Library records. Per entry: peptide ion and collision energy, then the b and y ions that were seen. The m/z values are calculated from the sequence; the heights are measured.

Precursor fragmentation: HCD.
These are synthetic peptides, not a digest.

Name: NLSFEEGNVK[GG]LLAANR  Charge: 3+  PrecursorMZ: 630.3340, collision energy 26
1. 175.119,3 "y1"
2. 228.134,36 "b2"
3. 289.162,6 "y2"
4. 315.166,7 "b3"
5. 360.199,15 "y3"
6. 431.236,35 "y4"
7. 450.275,7 "y7++"
8. 499.809,4 "y8++"
9. 544.320,28 "y5"
10. 556.830,1 "y9++"
11. 585.341,5 "y10++"
12. 591.277,2 "b5"
13. 616.799,3 "b10++"
14. 649.862,9 "y11++"
15. 657.404,29 "y6"
16. 673.341,1 "b11++"
17. 714.384,14 "y12++"
18. 720.320,2 "b6"
19. 787.918,26 "y13++"
20. 831.434,100 "y14++"
21. 887.976,3 "y15++"
22. 891.384,1 "b8"
23. 899.542,17 "y7"
24. 990.453,5 "b9"
25. 998.611,4 "y8"
26. 1112.653,2 "y9"
27. 1169.675,5 "y10"
28. 1298.718,2 "y11"

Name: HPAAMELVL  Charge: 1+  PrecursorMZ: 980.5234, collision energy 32
1. 235.119,100 "b2"
2. 306.156,14 "b3"
3. 377.193,18 "b4"
4. 508.234,17 "b5"
5. 637.276,41 "b6"
6. 750.360,41 "b7"
7. 849.429,37 "b8"

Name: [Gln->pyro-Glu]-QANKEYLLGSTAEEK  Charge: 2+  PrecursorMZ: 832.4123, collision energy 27
1. 147.113,32 "y1"
2. 276.155,44 "y2"
3. 405.198,16 "y3"
4. 425.214,21 "b4"
5. 476.235,12 "y4"
6. 554.257,54 "b5"
7. 577.283,20 "y5"
8. 664.315,23 "y6"
9. 684.356,22 "y12++"
10. 717.320,32 "b6"
11. 721.336,100 "y7"
12. 741.378,8 "y13++"
13. 830.404,35 "b7"
14. 834.420,69 "y8"
15. 943.488,41 "b8"
16. 947.504,41 "y9"
17. 1087.542,7 "b10"
18. 1110.568,68 "y10"
19. 1239.610,40 "y11"
20. 1259.627,6 "b12"
21. 1388.669,11 "b13"
22. 1517.712,11 "b14"

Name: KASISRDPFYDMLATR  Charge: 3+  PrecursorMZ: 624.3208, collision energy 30
1. 175.119,15 "y1"
2. 200.139,8 "b2"
3. 276.167,2 "y2"
4. 347.204,7 "y3"
5. 379.711,11 "b7++"
6. 428.238,2 "b8++"
7. 460.288,8 "y4"
8. 501.772,4 "b9++"
9. 557.273,5 "y9++"
10. 583.304,4 "b10++"
11. 591.328,19 "y5"
12. 640.817,7 "b11++"
13. 692.838,3 "y11++"
14. 706.355,17 "y6"
15. 736.354,14 "y12++"
16. 758.416,5 "b7"
17. 762.879,2 "b13++"
18. 792.896,8 "y13++"
19. 798.398,2 "b14++"
20. 836.412,78 "y14++"
21. 869.419,12 "y7"
22. 871.930,100 "y15++"
23. 1113.540,10 "y9"

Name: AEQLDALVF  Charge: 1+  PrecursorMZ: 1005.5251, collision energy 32
1. 201.087,33 "b2"
2. 329.146,100 "b3"
3. 442.230,17 "b4"
4. 557.257,30 "b5"
5. 628.294,87 "b6"
6. 741.378,35 "b7"

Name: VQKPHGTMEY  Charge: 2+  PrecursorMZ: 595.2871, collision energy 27
1. 182.081,41 "y1"
2. 228.134,100 "b2"
3. 311.124,12 "y2"
4. 356.229,6 "b3"
5. 374.709,5 "b7++"
6. 440.229,12 "b8++"
7. 442.164,8 "y3"
8. 453.282,2 "b4"
9. 481.724,9 "y8++"
10. 504.750,89 "b9++"
11. 543.212,2 "y4"
12. 545.753,26 "y9++"
13. 590.341,21 "b5"
14. 600.233,5 "y5"
15. 647.362,6 "b6"
16. 737.292,23 "y6"
17. 748.410,11 "b7"
18. 834.345,77 "y7"
19. 879.451,23 "b8"
20. 962.440,93 "y8"
21. 1008.493,25 "b9"
22. 1090.499,9 "y9"

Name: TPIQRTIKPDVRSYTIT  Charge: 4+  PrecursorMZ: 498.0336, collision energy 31
1. 120.066,77 "y1"
2. 199.108,6 "b2"
3. 233.150,3 "y2"
4. 312.192,3 "b3"
5. 349.203,3 "b6++"
6. 405.745,2 "b7++"
7. 440.250,4 "b4"
8. 469.793,13 "b8++"
9. 552.646,32 "b14+++"
10. 575.833,13 "b10++"
11. 586.328,100 "b15+++"
12. 596.352,2 "b5"
13. 597.676,2 "y15+++"
14. 624.023,12 "b16+++"
15. 630.027,3 "y16+++"
16. 697.399,3 "b6"
17. 810.483,7 "b7"
18. 828.465,11 "b14++"
19. 878.989,45 "b15++"
20. 938.578,8 "b8"
21. 1150.658,5 "b10"

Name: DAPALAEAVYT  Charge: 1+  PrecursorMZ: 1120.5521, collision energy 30
1. 283.129,9 "y2"
2. 284.124,28 "b3"
3. 355.161,83 "b4"
4. 468.245,73 "b5"
5. 539.282,56 "b6"
6. 668.325,79 "b7"
7. 739.362,100 "b8"
8. 838.430,33 "b9"
9. 1001.494,3 "b10"

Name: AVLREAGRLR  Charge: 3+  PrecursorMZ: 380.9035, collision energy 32
1. 171.113,22 "b2"
2. 175.119,38 "y1"
3. 222.656,1 "y3++"
4. 251.166,4 "y4++"
5. 285.174,3 "b5++"
6. 286.685,100 "y5++"
7. 288.203,13 "y2"
8. 351.206,19 "y6++"
9. 427.254,19 "b8++"
10. 429.257,1 "y7++"
11. 440.298,7 "b4"
12. 485.799,10 "y8++"
13. 535.333,4 "y9++"
14. 569.341,7 "b5"
15. 701.405,1 "y6"

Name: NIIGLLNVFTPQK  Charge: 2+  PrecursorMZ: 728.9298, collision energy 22
1. 147.113,5 "y1"
2. 228.134,100 "b2"
3. 275.171,2 "y2"
4. 341.218,51 "b3"
5. 372.224,65 "y3"
6. 398.240,25 "b4"
7. 473.272,84 "y4"
8. 511.324,28 "b5"
9. 530.313,1 "y9++"
10. 615.366,94 "y11++"
11. 620.340,32 "y5"
12. 624.408,17 "b6"
13. 671.908,3 "y12++"
14. 719.409,13 "y6"
15. 738.451,5 "b7"
16. 833.452,51 "y7"
17. 837.519,18 "b8"
18. 946.536,44 "y8"
19. 984.588,29 "b9"
20. 1059.620,15 "y9"
21. 1085.635,19 "b10"
22. 1116.641,99 "y10"
23. 1229.725,69 "y11"
24. 1310.747,3 "b12"

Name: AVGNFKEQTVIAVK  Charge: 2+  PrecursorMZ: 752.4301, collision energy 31
1. 147.113,75 "y1"
2. 171.113,32 "b2"
3. 228.134,31 "b3"
4. 246.181,33 "y2"
5. 317.218,60 "y3"
6. 430.302,34 "y4"
7. 529.371,13 "y5"
8. 537.783,8 "b10++"
9. 617.341,14 "b6"
10. 630.419,20 "y6"
11. 638.867,48 "y11++"
12. 667.377,64 "y12++"
13. 716.912,18 "y13++"
14. 746.383,10 "b7"
15. 758.477,35 "y7"
16. 887.520,100 "y8"
17. 975.489,10 "b9"
18. 1074.558,17 "b10"
19. 1187.642,20 "b11"
20. 1258.679,10 "b12"
21. 1333.747,34 "y12"

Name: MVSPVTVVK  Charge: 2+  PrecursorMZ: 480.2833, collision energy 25
1. 147.113,2 "y1"
2. 231.116,35 "b2"
3. 246.181,1 "y2"
4. 318.148,9 "b3"
5. 321.713,6 "y6++"
6. 365.229,13 "y7++"
7. 446.297,3 "y4"
8. 545.366,2 "y5"
9. 642.419,24 "y6"
10. 729.451,100 "y7"
11. 828.519,15 "y8"

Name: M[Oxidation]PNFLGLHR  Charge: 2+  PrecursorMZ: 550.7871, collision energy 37
1. 175.119,72 "y1"
2. 245.095,19 "b2"
3. 312.178,21 "y2"
4. 425.262,7 "y3"
5. 477.269,13 "y8++"
6. 482.283,100 "y4"
7. 506.207,4 "b4"
8. 595.367,64 "y5"
9. 742.436,70 "y6"
10. 856.479,45 "y7"
11. 953.532,34 "y8"

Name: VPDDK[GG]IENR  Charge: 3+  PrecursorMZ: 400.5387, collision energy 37
1. 175.119,39 "y1"
2. 197.128,3 "b2"
3. 289.162,76 "y2"
4. 312.155,3 "b3"
5. 418.204,100 "y3"
6. 531.289,70 "y4"
7. 550.770,4 "y8++"
8. 773.426,18 "y5"
9. 888.453,19 "y6"
10. 1003.480,36 "y7"